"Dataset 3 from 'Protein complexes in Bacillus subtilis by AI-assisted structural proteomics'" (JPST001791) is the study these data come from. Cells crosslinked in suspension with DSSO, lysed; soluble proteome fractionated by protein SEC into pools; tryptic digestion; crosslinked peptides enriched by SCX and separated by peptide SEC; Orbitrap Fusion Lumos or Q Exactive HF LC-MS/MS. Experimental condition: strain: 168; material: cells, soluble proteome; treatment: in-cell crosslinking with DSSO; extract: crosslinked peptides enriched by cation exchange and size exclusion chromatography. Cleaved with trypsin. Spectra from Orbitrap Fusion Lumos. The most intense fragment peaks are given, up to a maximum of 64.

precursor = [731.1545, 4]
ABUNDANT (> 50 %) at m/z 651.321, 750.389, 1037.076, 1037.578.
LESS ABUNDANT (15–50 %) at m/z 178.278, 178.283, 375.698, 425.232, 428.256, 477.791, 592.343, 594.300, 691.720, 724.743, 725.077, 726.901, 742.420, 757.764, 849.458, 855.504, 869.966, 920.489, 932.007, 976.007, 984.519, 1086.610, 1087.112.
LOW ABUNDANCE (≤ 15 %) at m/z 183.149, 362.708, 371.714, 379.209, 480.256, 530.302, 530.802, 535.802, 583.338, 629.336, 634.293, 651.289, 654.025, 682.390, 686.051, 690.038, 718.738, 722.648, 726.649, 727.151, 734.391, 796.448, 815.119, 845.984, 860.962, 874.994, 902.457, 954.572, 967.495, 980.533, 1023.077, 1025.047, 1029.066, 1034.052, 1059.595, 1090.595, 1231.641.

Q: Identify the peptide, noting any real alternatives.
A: GRGSVATLLVQTGTLHVGDPIVVGNTFGR (confidence 99%)

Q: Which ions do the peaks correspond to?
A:
y3 379.209
y4 480.256
y5 594.300
y6 651.321
y7 750.389
y7(2+) 375.698
y8 849.458
y8(2+) 425.232
y10 1059.595
y10(2+) 530.302
y12 1231.641
y14(2+) 734.391
y17(2+) 869.966
y18(2+) 920.489
y19(2+) 984.519
y20(2+) 1034.052
y21(2+) 1090.595
b7 629.336
b8 742.420
b8(2+) 371.714
b9 855.504
b9(2+) 428.256
b10 954.572
b10(2+) 477.791
b12(2+) 592.343
b16(2+) 796.448
b17(2+) 845.984
b19(2+) 932.007
b20(2+) 980.533
b20(3+) 654.025
b21(2+) 1037.076
b21(3+) 691.720
b22(2+) 1086.610
b22(3+) 724.743
b23(3+) 757.764
y6-NH3 634.293
y17-H2O(2+) 860.962
y19-NH3(2+) 976.007
y20-H2O(2+) 1025.047
b8-H2O(2+) 362.708
p-H2O(4+) 726.649
p-NH3(4+) 726.901
y10(2+)+i 530.802
b22(3+)+i 725.077
p-NH3(4+)+i 727.151
b21(2+)+i 1037.578
b22(2+)+i 1087.112

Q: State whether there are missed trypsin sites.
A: Uncut after R2; total 1.